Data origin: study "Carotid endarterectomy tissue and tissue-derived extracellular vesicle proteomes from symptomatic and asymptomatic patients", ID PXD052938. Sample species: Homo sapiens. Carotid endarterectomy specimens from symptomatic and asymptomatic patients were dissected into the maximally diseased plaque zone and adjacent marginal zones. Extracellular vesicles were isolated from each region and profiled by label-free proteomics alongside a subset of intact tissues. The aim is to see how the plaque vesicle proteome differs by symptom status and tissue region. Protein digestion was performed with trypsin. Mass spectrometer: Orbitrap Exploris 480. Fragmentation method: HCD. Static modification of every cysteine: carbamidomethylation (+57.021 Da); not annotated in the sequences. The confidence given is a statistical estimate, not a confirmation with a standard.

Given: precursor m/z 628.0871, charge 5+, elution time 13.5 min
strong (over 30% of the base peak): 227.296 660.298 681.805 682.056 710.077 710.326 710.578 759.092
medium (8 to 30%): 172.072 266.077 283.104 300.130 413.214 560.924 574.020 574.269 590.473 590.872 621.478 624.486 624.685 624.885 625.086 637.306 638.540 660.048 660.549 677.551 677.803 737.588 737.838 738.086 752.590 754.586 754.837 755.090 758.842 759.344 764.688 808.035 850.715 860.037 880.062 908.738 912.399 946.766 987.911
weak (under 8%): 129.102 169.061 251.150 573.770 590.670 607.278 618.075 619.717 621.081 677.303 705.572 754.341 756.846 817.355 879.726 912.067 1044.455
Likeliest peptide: NGQISSEEPKQEEEREQGSDEISHHEK (90%)
Molecular formula: C126H198N40O54; Monoisotopic mass: 3135.3977 Da; Mass error: +0.4 ppm; Matched intensity: 20%; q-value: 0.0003; Source protein: Caldesmon (CALD1, Q05682); Residues the ladder does not order: N1-G2, P9-E13, E14-I22, S23-H24, H25-K27
Peak assignments: 129.102 -> y1-H2O; 172.072 -> b2; 283.104 -> b3-NH3; 300.130 -> b3; 413.214 -> b4; 560.924 -> y14³⁺; 624.486 -> precursor-H2O⁵⁺; 624.685 -> precursor-NH3⁵⁺; 624.885 -> precursor-NH3⁵⁺ M+1; 625.086 -> precursor-NH3⁵⁺ M+2; 637.306 -> y5; 764.688 -> y19³⁺; 850.715 -> y21³⁺; 879.726 -> y22³⁺; 880.062 -> y22³⁺ M+1; 908.738 -> b24³⁺